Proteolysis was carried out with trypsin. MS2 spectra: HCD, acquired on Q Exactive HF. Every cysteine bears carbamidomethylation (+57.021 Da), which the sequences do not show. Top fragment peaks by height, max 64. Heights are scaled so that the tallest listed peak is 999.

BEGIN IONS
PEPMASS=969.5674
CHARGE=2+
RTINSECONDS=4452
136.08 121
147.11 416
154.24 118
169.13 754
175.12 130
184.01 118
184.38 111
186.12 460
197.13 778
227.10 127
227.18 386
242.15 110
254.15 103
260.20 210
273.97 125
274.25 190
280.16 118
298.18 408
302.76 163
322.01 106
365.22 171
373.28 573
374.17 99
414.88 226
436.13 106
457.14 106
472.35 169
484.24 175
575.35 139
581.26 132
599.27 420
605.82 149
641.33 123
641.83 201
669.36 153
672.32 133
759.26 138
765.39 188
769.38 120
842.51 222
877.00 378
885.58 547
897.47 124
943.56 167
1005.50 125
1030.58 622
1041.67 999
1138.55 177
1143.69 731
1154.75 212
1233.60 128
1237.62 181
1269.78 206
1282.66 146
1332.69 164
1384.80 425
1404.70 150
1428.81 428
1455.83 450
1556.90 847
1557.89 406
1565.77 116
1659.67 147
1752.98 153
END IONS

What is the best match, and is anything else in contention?
GKPVTADDLGVTGALAVLLK
Confidence in the match: 0.99

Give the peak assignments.
1041.67 -> y11+, 1556.90 -> y16+, 197.13 -> int PV, 169.13 -> int PV-CO, 373.28 -> y3+, 885.58 -> y9+, 186.12 -> b2+, 1455.83 -> y15+, 1384.80 -> y14+, 147.11 -> y1+, 298.18 -> int PVT, 227.18 -> int LL, 877.00 -> y18++, 1154.75 -> y12+, 260.20 -> y2+, 1269.78 -> y13+, 641.83 -> b14++, 484.24 -> int PVTAD, 365.22 -> b4-NH3+, 472.35 -> y4+, 669.36 -> b7+, 1282.66 -> b14+, 897.47 -> b9+, 280.16 -> int PVT-H2O, 242.15 -> int GAL

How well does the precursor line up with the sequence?
Calculation gives m/z 969.5671, hence an error of +0.3 ppm.

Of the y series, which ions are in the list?
y1, y2, y3, y4, y9, y11, y12, y13, y14, y15, y16 and y18.

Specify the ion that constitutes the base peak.
m/z 1041.67 represents y11+, namely the last 11 residues (GVTGALAVLLK), charge 1+.